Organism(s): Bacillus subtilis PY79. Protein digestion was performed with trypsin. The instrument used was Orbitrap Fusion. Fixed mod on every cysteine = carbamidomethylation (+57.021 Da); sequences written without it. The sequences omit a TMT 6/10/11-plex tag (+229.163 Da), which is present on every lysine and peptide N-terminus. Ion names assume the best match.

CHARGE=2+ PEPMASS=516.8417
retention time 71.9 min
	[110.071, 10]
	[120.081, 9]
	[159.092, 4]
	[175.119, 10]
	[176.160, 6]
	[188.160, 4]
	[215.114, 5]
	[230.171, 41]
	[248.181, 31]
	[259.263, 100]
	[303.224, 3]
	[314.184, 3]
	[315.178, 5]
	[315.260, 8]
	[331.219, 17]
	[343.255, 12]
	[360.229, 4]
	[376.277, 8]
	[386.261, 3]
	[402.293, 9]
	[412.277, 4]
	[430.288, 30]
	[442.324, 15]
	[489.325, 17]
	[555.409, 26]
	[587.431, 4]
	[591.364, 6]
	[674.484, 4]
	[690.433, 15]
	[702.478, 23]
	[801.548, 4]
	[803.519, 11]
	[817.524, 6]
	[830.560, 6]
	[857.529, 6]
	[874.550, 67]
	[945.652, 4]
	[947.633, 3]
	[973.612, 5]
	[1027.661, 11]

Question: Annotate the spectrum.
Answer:
- 175.119: y1 +R
- 591.364: y5
- 690.433: y6 +V
- 343.255: b1 +I
- 442.324: b2 +V
- 555.409: b3 +L
- 702.478: b4 +F
- 801.548: b5 +V
- 215.114: y2-17
- 314.184: y3-17
- 315.260: a1
- 674.484: a4
- 360.229: VLF internal
- 120.081: F immonium
- 230.171: whole tag

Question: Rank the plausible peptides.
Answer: IVLFVGR (confident)

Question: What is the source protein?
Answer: Spore coat protein SA (cotSA, P46915), residues 193 to 199.